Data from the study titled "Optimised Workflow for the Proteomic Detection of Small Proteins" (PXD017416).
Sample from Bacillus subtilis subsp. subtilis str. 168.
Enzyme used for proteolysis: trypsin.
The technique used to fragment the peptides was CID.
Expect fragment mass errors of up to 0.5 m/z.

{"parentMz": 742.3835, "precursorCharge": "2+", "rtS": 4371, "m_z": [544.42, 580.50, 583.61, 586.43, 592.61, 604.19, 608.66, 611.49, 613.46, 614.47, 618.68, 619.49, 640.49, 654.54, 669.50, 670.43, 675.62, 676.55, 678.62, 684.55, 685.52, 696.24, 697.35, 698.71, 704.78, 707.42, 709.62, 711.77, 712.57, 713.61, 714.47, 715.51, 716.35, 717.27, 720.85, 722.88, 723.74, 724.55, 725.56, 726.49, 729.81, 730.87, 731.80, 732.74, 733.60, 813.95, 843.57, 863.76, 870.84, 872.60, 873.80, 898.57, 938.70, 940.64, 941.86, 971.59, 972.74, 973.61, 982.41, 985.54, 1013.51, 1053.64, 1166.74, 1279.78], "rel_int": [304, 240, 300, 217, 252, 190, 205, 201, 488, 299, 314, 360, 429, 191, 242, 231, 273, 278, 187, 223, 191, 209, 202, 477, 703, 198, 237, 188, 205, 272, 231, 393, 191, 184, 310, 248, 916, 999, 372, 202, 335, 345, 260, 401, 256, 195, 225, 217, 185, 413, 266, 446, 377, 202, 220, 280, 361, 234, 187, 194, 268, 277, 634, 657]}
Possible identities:
- N(deam)LLEDPEQLLLEG, 55%
Observed mass: 1482.752 Da
Interpreted peaks:
ion	m/z
y5	544.42
b5	586.43
y8	898.57
b8	940.64
y9	1013.51
b9	1053.64
b10	1166.74
b11	1279.78